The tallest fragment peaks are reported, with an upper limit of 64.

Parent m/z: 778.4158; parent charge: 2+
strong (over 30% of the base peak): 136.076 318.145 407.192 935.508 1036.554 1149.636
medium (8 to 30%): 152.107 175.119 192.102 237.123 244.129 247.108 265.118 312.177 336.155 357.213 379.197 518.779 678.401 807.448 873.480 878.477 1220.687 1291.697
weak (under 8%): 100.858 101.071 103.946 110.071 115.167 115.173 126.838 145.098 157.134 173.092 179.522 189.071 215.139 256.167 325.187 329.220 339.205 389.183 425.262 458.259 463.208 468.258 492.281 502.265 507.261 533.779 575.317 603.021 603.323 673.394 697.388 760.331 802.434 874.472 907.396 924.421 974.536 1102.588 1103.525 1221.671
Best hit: YTAAITGAEGK(cr)IHR, 0.99
Mods: crotonylation on K11 | Intensity explained: 81% | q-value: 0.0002 | Source protein: Small ribosomal subunit protein bS6 (rpsF, P0A4D1) | Order taken from the database: Y1-T2, G10-K11
Matched peaks: 175.12 = y1 | 312.18 = y2 | 425.26 = y3 | 678.40 = y5 | 807.45 = y6 | 878.48 = y7 | 935.51 = y8 | 468.26 = y8^2 | 1036.55 = y9 | 518.78 = y9^2 | 1149.64 = y10 | 575.32 = y10^2 | 1220.69 = y11 | 1291.70 = y12 | 265.12 = b2 | 336.16 = b3 | 407.19 = b4 | 247.11 = b2-H2O | 318.15 = b3-H2O | 389.18 = b4-H2O | 502.27 = b5-H2O | 237.12 = a2 | 379.20 = a4 | 145.10 = int TA-CO | 173.09 = int TA | 215.14 = int IT | 244.13 = int TAA | 256.17 = int AAI | 357.21 = int TAAI | 110.07 = Imm-H | 136.08 = Imm-Y

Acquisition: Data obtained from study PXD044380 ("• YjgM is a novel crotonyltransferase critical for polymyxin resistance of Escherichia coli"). Derived from Escherichia coli. Recorded for this sample: material: whole-cell protein; genotype: wild type; extract: crotonyl-lysine peptide enrichment. enzyme=trypsin. Mass spectrometer Q Exactive, fragmentation HCD.